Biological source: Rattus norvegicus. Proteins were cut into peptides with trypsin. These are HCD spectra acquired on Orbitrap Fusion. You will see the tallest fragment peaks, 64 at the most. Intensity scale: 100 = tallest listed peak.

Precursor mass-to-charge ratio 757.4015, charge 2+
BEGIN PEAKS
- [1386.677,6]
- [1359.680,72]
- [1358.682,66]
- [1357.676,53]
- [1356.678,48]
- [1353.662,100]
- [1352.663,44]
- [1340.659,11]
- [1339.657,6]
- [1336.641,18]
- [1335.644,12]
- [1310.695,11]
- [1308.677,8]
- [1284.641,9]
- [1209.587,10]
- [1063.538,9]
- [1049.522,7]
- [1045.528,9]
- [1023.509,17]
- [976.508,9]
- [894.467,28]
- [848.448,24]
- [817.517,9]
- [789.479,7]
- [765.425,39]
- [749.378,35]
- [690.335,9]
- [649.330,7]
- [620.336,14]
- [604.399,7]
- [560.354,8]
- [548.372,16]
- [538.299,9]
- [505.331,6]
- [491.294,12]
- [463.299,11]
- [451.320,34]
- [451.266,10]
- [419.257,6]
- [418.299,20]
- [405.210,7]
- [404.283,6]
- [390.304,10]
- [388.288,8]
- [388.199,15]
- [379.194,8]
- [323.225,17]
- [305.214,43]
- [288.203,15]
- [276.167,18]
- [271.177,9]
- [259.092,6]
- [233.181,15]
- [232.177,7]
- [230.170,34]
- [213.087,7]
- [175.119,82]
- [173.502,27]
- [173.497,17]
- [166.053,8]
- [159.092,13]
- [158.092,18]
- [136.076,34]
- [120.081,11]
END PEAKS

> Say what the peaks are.
175.119 [y1], 288.203 [y2], 451.266 [y3], 538.299 [y4], 765.425 [y6], 894.467 [y7], 1023.509 [y8], 491.294 [b1], 620.336 [b2], 749.378 [b3], 848.448 [b4], 976.508 [b5], 1063.538 [b6], 158.092 [y1-NH3], 271.177 [y2-NH3], 649.330 [y5-NH3], 1045.528 [b6-H2O], 463.299 [a1], 136.076 [immonium Y], 159.092 [immonium W], 305.214 [tag ion]

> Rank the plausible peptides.
* [+304.2071]-WEEVQSYIR: 99%

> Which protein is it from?
Kinectin 1 (Ktn1, A0A8I6A4W2), residues 499 to 507.

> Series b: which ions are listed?
b1, b2, b3, b4, b5 and b6.

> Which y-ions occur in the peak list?
y1, y2, y3, y4, y6, y7 and y8.

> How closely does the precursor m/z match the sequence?
Taking 757.4021 as the calculated m/z, the error equals -0.8 ppm.